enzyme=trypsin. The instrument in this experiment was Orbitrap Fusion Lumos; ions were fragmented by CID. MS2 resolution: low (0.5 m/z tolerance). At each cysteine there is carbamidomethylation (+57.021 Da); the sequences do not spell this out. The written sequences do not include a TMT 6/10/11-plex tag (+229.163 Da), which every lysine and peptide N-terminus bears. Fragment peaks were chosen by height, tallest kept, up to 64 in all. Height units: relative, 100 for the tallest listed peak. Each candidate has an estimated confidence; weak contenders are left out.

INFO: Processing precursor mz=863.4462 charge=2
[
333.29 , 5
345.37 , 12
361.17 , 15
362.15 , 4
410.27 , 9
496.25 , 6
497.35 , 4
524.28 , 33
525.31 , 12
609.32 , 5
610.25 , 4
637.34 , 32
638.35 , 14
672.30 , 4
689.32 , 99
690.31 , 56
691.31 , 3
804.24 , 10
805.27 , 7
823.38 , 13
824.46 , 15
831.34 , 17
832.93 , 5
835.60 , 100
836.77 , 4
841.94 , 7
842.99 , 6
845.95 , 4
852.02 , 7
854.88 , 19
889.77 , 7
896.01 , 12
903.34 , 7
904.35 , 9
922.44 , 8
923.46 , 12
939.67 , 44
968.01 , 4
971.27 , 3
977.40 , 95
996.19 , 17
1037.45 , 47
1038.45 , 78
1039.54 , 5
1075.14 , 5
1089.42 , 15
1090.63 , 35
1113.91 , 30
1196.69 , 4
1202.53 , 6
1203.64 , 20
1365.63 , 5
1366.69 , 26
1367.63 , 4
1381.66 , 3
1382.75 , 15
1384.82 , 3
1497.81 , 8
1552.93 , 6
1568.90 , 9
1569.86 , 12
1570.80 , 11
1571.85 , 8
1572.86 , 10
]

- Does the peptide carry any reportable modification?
  None.

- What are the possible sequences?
  MYIWVDGTGEGLR [near certain, 99%]

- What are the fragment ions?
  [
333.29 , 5 a1
345.37 , 12 y7^2+ or y3
361.17 , 15 b1
362.15 , 4 b1 iso1
410.27 , 9 ?
496.25 , 6 a2
497.35 , 4 ?
524.28 , 33 b2
525.31 , 12 b2 iso1
609.32 , 5 a3
610.25 , 4 ?
637.34 , 32 b3
638.35 , 14 b3 iso1
672.30 , 4 y7-NH3
689.32 , 99 y7
690.31 , 56 y7 iso1
691.31 , 3 ?
804.24 , 10 y8
805.27 , 7 y8 iso1
823.38 , 13 b4
824.46 , 15 ?
831.34 , 17 ?
832.93 , 5 ?
835.60 , 100 ?
836.77 , 4 ?
841.94 , 7 ?
842.99 , 6 ?
845.95 , 4 ?
852.02 , 7 ?
854.88 , 19 ?
889.77 , 7 ?
896.01 , 12 ?
903.34 , 7 y9
904.35 , 9 b5-H2O
922.44 , 8 b5
923.46 , 12 ?
939.67 , 44 ?
968.01 , 4 ?
971.27 , 3 ?
977.40 , 95 ?
996.19 , 17 ?
1037.45 , 47 b6
1038.45 , 78 ?
1039.54 , 5 ?
1075.14 , 5 ?
1089.42 , 15 y10
1090.63 , 35 ?
1113.91 , 30 ?
1196.69 , 4 ?
1202.53 , 6 y11
1203.64 , 20 ?
1365.63 , 5 y12
1366.69 , 26 ?
1367.63 , 4 ?
1381.66 , 3 b10
1382.75 , 15 ?
1384.82 , 3 ?
1497.81 , 8 ?
1552.93 , 6 ?
1568.90 , 9 ?
1569.86 , 12 ?
1570.80 , 11 ?
1571.85 , 8 ?
1572.86 , 10 ?
]

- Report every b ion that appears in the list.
  b1, b2, b3, b4, b5, b6 and b10.

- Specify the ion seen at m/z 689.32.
  The peak at m/z 689.32 is the ion y7, which here means the last 7 residues (GTGEGLR), charge 1+.